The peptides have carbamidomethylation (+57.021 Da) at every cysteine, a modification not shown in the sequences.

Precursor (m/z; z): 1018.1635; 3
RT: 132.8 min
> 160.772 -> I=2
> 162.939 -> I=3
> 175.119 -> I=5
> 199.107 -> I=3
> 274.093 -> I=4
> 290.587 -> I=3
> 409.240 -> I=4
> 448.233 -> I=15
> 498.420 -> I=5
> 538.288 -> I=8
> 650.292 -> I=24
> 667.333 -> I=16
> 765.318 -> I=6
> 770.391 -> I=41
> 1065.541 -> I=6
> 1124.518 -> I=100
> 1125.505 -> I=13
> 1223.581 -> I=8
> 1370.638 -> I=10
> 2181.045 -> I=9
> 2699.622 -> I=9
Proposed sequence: RQQQQTPPTLEEFVFVPYVDSDCLR
Assignment confidence: 90%
PTMs: only the fixed ones; Formula: C135H206N36O43S; Error: -2.4 ppm; Matched intensity: 82%; Bonds covered: 9 of 24; Residues the ladder does not order: R1-T6, P7-T9, L10-V14, P17-V19, S21-D22, C23-L24
Fragment annotation: y1 = 175.119; internal-TP = 199.107; y3 = 448.233; internal-PPTLE = 538.288; y5 = 650.292; internal-PPTLEE = 667.333; y6 = 765.318; b6 = 770.391; b9 = 1065.541; y9 = 1124.518; y10 = 1223.581; y11 = 1370.638

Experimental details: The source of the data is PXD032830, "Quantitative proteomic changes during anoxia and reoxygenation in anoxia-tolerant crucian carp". Sample details: organism: Carassius carassius. Proteolytic enzyme: trypsin. Source instrument: Q Exactive.